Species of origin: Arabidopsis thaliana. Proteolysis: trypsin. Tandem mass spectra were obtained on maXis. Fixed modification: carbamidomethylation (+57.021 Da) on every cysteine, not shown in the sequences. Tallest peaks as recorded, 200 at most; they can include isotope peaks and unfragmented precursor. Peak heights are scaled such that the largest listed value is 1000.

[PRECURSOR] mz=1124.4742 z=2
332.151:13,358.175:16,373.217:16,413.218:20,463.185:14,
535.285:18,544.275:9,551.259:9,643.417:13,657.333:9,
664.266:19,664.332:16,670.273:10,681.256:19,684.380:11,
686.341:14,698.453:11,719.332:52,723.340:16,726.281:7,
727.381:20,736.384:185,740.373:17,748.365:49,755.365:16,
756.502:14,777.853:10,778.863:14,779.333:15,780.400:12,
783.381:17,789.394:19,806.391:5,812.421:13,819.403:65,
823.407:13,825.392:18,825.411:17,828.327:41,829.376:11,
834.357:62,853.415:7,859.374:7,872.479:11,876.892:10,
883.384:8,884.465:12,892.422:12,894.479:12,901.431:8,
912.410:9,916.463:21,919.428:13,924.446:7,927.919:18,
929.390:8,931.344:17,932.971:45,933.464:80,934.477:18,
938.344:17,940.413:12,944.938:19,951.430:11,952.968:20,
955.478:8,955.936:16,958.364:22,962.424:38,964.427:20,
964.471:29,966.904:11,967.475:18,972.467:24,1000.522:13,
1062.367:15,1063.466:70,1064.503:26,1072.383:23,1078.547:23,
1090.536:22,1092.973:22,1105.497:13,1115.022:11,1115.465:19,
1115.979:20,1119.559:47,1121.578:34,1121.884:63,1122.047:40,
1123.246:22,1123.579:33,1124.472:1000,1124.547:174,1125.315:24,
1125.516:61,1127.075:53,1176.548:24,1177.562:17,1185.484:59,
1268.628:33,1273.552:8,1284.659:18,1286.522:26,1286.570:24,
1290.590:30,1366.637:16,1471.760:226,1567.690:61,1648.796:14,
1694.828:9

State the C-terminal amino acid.
Arginine [R].

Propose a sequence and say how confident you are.
TDVM(+15.99)SMFEDLTQDDQDSVR
ID confidence: 85%
Other possibilities: TDVMSM(+15.99)FEDLTQDDQDSVR [10%]

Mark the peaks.
m/z 719.332: y6
m/z 834.357: y7
m/z 962.424: y8
m/z 1063.466: y9
m/z 1176.548: y10
m/z 1567.690: y13
m/z 966.904: y16^2+
m/z 463.185: b4
m/z 681.256: b6
m/z 828.327: b7
m/z 1072.383: b9
m/z 1185.484: b10
m/z 1286.522: b11
m/z 1273.552: y11-H2O
m/z 1115.465: precursor-H2O^2+
m/z 1124.472: precursor^2+

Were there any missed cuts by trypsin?
There are none.

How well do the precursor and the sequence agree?
m/z (calc) = 1124.4726; error = +1.4 ppm.

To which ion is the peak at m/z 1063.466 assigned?
m/z: 1063.466 | Ion: y9 | Description: the last 9 residues (TQDDQDSVR), charge 1+

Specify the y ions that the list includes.
y6, y7, y8, y9, y10, y13 and y16.